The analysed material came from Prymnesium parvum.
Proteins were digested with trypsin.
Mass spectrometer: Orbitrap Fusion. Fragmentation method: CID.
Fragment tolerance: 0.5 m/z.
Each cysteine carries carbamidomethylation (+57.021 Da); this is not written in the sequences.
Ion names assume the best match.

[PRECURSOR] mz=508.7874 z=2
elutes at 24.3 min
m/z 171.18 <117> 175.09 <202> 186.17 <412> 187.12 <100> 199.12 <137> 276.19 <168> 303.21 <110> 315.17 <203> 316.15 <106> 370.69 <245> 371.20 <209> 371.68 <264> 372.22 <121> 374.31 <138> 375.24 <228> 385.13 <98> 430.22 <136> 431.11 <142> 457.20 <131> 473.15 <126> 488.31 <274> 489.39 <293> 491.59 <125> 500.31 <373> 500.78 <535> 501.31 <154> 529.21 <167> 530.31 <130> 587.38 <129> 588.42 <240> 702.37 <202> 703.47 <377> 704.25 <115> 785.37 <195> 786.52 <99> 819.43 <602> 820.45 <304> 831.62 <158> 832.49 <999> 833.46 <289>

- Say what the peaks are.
  - p-17(2+), 500.78
- b2, 186.17
- y4, 488.31
- y3, 375.24
- b3, 315.17
- y1, 175.09
- y6, 702.37
- y2, 276.19
- b5, 529.21
- b4, 430.22
- y5, 587.38

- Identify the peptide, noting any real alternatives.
  GKEDVLVTR (0.99)

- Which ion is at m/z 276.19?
  At m/z 276.19: y2, corresponding to the last 2 residues (TR), charge 1+.